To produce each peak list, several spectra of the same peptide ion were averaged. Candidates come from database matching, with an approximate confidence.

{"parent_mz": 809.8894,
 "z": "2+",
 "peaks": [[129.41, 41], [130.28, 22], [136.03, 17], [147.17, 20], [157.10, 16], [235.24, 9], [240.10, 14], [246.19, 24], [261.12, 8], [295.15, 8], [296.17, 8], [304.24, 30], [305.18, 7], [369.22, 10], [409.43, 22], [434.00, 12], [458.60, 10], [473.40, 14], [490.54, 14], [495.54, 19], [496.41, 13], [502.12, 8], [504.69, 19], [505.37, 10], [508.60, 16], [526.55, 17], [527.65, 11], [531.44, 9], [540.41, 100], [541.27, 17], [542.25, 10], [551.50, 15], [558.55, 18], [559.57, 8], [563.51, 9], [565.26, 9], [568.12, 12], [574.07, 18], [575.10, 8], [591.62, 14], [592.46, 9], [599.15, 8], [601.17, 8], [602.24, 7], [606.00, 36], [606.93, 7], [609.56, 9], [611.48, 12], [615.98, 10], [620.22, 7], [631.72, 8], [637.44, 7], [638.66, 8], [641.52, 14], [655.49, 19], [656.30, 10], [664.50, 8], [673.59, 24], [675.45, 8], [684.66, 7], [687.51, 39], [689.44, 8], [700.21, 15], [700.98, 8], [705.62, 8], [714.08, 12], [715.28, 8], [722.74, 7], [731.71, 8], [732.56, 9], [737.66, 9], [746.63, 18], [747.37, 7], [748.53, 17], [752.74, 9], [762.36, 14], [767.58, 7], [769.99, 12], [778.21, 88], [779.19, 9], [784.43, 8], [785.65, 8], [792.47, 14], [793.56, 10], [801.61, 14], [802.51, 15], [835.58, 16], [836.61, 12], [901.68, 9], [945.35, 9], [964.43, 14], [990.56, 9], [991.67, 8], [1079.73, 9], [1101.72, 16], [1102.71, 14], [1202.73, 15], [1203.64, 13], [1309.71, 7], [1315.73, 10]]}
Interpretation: GVM[+15.9949]LTHESHAMYVK, 0.99
Theoretical neutral mass: 1617.7643 Da
Backbone bonds with an ion: 12 of 13
Order not fixed by the main ion series: G1-V2
Identified fragments:
540.41 → y4
129.41 → a2
687.51 → b12^2
606.00 → b11^2
304.24 → b3
246.19 → y2
409.43 → y3
147.17 → y1
655.49 → b6
136.03 → Imm-Y
541.27 → y4 iso1
748.53 → y6
835.58 → y7
1101.72 → y9
157.10 → b2
551.50 → y9^2
1202.73 → y10
964.43 → y8
1102.71 → y9 iso1
1203.64 → y10 iso1
611.48 → y5
1315.73 → y11
656.30 → b6 iso1
1079.73 → b10
990.56 → b9-H2O
784.43 → b7
637.44 → b6-H2O

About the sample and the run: The sample analysed here came from Zea mays. The peptide ions were fragmented by HCD. Fragment m/z values are accurate only to about 0.5.